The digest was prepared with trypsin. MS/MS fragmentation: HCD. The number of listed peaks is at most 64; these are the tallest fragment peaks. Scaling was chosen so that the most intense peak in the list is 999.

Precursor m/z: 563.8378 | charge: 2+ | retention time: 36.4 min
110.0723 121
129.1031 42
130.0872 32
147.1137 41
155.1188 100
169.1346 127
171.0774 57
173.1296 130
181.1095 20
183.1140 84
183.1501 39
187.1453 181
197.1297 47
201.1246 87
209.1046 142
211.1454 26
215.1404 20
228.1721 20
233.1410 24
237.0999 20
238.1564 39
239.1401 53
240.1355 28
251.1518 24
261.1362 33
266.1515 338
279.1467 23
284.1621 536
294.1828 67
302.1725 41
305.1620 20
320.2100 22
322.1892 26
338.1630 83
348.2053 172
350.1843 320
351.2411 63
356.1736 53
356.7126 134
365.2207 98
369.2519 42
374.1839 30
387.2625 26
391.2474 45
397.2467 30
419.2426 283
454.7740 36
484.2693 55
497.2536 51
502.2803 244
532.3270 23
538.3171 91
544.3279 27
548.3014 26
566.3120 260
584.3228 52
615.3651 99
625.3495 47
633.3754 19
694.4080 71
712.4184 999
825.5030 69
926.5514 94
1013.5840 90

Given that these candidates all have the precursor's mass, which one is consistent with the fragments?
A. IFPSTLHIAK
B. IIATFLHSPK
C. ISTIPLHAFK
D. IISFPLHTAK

C.

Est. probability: 99%
Fragment ions: 147.1137 (y(1)) | 294.1828 (y(2)) | 365.2207 (y(3)) | 502.2803 (y(4)) | 615.3651 (y(5)) | 712.4184 (y(6)) | 356.7126 (y(6)++) | 825.5030 (y(7)) | 926.5514 (y(8)) | 1013.5840 (y(9)) | 201.1246 (b(2)) | 302.1725 (b(3)) | 129.1031 (y(1)-H2O) | 130.0872 (y(1)-NH3) | 484.2693 (y(4)-H2O) | 454.7740 (y(8)-H2O++) | 183.1140 (b(2)-H2O) | 284.1621 (b(3)-H2O) | 397.2467 (b(4)-H2O) | 173.1296 (a(2)) | 181.1095 (internal-HA-CO) | 183.1501 (internal-IP-CO) | 187.1453 (internal-TI-CO) | 197.1297 (internal-TI-H2O) | 209.1046 (internal-HA) | 211.1454 (internal-IP) | 215.1404 (internal-TI) | 251.1518 (internal-LH) | 322.1892 (internal-LHA) | 348.2053 (internal-PLH) | 356.1736 (internal-HAF) | 419.2426 (internal-PLHA) | 566.3120 (internal-PLHAF) | 110.0723 (immonium H)